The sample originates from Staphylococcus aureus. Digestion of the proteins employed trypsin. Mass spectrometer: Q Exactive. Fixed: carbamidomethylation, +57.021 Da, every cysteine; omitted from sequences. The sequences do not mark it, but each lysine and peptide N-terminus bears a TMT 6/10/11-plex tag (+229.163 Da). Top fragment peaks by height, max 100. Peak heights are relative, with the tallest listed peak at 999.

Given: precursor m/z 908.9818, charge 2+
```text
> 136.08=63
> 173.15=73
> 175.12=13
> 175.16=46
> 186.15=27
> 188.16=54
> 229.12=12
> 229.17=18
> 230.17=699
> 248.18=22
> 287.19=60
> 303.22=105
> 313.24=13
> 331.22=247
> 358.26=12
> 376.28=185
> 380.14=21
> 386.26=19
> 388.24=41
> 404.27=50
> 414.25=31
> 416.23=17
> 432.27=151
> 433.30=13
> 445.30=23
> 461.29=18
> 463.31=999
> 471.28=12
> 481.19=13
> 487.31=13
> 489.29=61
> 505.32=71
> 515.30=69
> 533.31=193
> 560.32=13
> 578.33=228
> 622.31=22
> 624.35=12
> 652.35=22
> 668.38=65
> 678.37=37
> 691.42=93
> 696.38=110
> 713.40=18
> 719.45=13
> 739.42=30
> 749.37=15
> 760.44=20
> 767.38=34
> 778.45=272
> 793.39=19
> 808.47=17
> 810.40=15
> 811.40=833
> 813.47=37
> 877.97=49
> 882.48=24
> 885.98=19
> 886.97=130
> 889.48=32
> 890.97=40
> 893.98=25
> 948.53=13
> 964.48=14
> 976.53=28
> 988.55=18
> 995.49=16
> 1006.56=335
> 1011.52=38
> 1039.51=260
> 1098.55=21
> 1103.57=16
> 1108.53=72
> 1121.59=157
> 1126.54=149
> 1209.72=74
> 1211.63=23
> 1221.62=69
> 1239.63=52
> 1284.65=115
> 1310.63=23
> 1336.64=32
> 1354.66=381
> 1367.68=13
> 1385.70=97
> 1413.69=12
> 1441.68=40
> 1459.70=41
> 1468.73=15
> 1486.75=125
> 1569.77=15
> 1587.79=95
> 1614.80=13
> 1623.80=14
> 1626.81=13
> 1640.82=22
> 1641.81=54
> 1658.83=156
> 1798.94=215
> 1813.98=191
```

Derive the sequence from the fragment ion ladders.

At charge 2+, a precursor m/z of 908.9818 gives a neutral mass of 1815.949 Da.

Starting from water plus a proton (19.018), the y series reads from the C-terminus:
y1 376.28: +357.26 = K(+229.16)
y2 463.31: +87.03 = S
y3 578.33: +115.02 = D
y4 691.42: +113.09 = L/I
y5 778.45: +87.03 = S
y7 1006.56: +228.11 = a gap consistent with D + L/I, or E + V, or M + P
y8 1121.59: +115.03 = D
y9 1284.65: +163.06 = Y
y10 1385.70: +101.05 = T
y11 1486.75: +101.05 = T
The last y ion falls 330.21 short of MH+, which corresponds to T with the terminal +229.16

b ions in order from the N-terminus, measured from a proton (1.007):
b1 331.22: +330.21 = T with the terminal +229.16
b2 432.27: +101.05 = T
b3 533.31: +101.04 = T
b4 696.38: +163.07 = Y
b5 811.40: +115.02 = D
b7 1039.51: +228.11 = a gap consistent with D + L/I, or E + V, or M + P
b8 1126.54: +87.03 = S
b9 1239.63: +113.09 = L/I
b10 1354.66: +115.03 = D
b11 1441.68: +87.02 = S
Delta mass, final b ion to full peptide (MH+ minus water): 357.27 = K(+229.16)

Together the steps give TTTYD(228.11 Da)SLDSK, with each open stretch written as its mass. Leu and Ile weigh the same, so both are written L.

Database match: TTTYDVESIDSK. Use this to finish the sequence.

The gap of 228.11 is VE, calculated 228.111.
The peptide's calculated mass is 1815.951 Da.

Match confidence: very strong
Assignments:
m/z 136.08: immonium Y
m/z 229.12: int(VE)
m/z 230.17: tag ion
m/z 303.22: a1
m/z 331.22: b1
m/z 358.26: y1-18
m/z 376.28: y1
m/z 380.14: int(TYD)
m/z 404.27: a2
m/z 414.25: b2-18
m/z 432.27: b2
m/z 445.30: y2-18
m/z 463.31: y2
m/z 481.19: int(TTYD)
m/z 505.32: a3
m/z 515.30: b3-18
m/z 533.31: b3
m/z 560.32: y3-18
m/z 578.33: y3
m/z 668.38: a4
m/z 678.37: b4-18
m/z 691.42: y4
m/z 696.38: b4
m/z 760.44: y5-18
m/z 778.45: y5
m/z 793.39: b5-18
m/z 811.40: b5
m/z 889.48: y6-18
m/z 988.55: y7-18
m/z 1006.56: y7
m/z 1011.52: a7
m/z 1039.51: b7
m/z 1098.55: a8
m/z 1103.57: y8-18
m/z 1108.53: b8-18
m/z 1121.59: y8
m/z 1126.54: b8
m/z 1211.63: a9
m/z 1221.62: b9-18
m/z 1239.63: b9
m/z 1284.65: y9
m/z 1336.64: b10-18
m/z 1354.66: b10
m/z 1367.68: y10-18
m/z 1385.70: y10
m/z 1413.69: a11
m/z 1441.68: b11
m/z 1468.73: y11-18
m/z 1486.75: y11